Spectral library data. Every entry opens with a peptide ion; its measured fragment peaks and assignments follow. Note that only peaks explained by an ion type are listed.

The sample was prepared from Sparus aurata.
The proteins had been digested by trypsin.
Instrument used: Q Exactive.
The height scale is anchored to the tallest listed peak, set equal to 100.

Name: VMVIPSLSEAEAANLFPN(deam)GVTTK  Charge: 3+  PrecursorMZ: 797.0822
167.08 6 PS-H2O internal
185.09 6 PS internal
185.17 7 VI-CO internal
201.09 6 EA internal
203.12 51 a2
213.16 5 VI internal
231.12 100 b2
248.16 8 y2
270.11 7 PN(deam)G internal
272.12 5 AEA internal
280.17 11 IPS-H2O internal
288.12 6 SEA internal
298.18 6 IPS internal
330.18 59 b3
344.20 6 MVI internal
349.21 19 y3
359.19 8 y7++
369.18 9 PN(deam)GV internal
415.27 9 a4
443.27 14 b4
505.30 37 y5
514.25 11 PSLSE internal
585.29 9 PSLSEA internal
603.30 5 y6-NH3
620.33 24 y6
699.37 15 y7-H2O
717.38 99 y7
846.44 6 y8-H2O
864.45 31 y8
977.53 7 y9
1091.57 6 y10
1162.61 5 y11
Confidence: 0.99

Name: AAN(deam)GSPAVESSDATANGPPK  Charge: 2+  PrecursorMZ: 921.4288
129.10 14 y1-H2O
169.10 54 PA internal
244.09 15 AN(deam)G internal
244.17 14 y2
268.17 39 PAV internal
331.13 17 AN(deam)GS internal
341.22 45 y3
384.15 26 b5-H2O
397.21 21 PAVE internal
398.24 25 y4
402.16 18 b5
499.22 16 b6
512.28 18 y5
566.29 14 y6-NH3
570.25 16 b7
684.37 29 y7
720.85 37 y15++
755.40 40 y8
870.44 15 y9
957.46 34 y10
1044.49 75 y11
1173.54 100 y12
1272.61 54 y13
1440.70 83 y15
Confidence: 0.95

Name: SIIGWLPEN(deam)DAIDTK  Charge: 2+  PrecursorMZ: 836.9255
159.09 34 imm. W
173.13 38 a2
201.12 22 b2
248.16 15 y2
353.22 21 b4-H2O
357.19 28 IGW internal
457.15 11 PEN(deam)D internal
547.31 21 y5
641.28 18 PEN(deam)DAI internal
662.33 16 y6
777.36 24 y7
985.44 22 y9-H2O
1003.46 100 y9
1116.54 33 y10
Confidence: 0.98